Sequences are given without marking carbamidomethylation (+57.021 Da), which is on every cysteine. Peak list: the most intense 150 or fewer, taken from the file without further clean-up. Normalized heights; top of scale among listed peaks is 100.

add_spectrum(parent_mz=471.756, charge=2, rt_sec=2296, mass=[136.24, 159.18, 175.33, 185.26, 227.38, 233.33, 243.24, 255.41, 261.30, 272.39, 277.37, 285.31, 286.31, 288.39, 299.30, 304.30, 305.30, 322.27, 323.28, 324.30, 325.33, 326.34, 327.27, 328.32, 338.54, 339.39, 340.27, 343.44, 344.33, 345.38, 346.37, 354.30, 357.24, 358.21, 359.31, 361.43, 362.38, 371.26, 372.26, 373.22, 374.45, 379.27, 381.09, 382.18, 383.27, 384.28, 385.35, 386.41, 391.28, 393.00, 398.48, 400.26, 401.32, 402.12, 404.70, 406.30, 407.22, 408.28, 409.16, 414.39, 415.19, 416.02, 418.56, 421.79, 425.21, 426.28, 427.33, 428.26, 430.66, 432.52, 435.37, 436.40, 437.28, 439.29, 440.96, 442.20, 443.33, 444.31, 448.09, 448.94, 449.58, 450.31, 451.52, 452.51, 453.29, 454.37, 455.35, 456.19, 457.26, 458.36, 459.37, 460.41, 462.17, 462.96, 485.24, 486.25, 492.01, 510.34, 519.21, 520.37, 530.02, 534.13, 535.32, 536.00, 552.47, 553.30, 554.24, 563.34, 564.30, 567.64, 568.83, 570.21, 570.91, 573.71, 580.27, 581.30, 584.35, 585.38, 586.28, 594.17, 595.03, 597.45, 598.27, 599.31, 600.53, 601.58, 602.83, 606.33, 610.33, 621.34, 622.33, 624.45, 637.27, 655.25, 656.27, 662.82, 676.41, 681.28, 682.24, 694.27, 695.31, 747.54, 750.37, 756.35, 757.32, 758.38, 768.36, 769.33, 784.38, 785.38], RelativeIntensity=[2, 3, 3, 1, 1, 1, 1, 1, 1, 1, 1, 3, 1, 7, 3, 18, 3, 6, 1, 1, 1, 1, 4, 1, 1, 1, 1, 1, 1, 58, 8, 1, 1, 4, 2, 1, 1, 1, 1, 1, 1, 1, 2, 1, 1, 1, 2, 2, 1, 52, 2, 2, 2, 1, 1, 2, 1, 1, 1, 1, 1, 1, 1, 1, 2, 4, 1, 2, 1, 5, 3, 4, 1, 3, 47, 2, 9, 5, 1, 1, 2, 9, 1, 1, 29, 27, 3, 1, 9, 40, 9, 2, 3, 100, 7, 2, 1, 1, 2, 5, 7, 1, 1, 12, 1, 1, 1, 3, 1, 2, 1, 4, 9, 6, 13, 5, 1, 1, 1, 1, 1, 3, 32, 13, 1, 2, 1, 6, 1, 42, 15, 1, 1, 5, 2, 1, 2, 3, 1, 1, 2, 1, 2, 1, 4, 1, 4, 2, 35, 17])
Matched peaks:
prec-H2O^2 462.96
y3 345.38
y6^2 393.00
y5 621.34
y4 458.36
y6 784.38
b5 598.27
b3-H2O 304.30
y6 M+1 785.38
y5 M+1 622.33
b5 M+1 599.31
b5-H2O 580.27
y4 M+1 459.37
a4 457.26
y7^2 443.33
b4 485.24
y2 288.39
b3 322.27
b6 655.25
b5-H2O M+1 581.30
b7 768.36
y3-H2O 327.27
b2 159.18
y1 175.33
b6 M+1 656.27
b7 M+1 769.33
b4 M+1 486.25
Hits:
1) GTYYLGLR [99%]
Modified residues: none
Matched intensity: 60%
Backbone bonds with an ion: 7 of 7
Source protein: DEK-C domain-containing protein (CHLRE_07g325722v5, A0A2K3DJD3)
Protein positions: 209-216
Observed mass: 941.497 Da
Order not shown by the fragments: none

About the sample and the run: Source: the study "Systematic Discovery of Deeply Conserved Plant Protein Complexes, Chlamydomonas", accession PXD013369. The biological material was derived from Chlamydomonas reinhardtii. Conditions of this sample: run type: fraction series; material: whole cells; fraction: 50. Enzymatic digestion was performed using trypsin. MS2 fragmentation method: CID. MS2 resolution: low (0.5 m/z tolerance).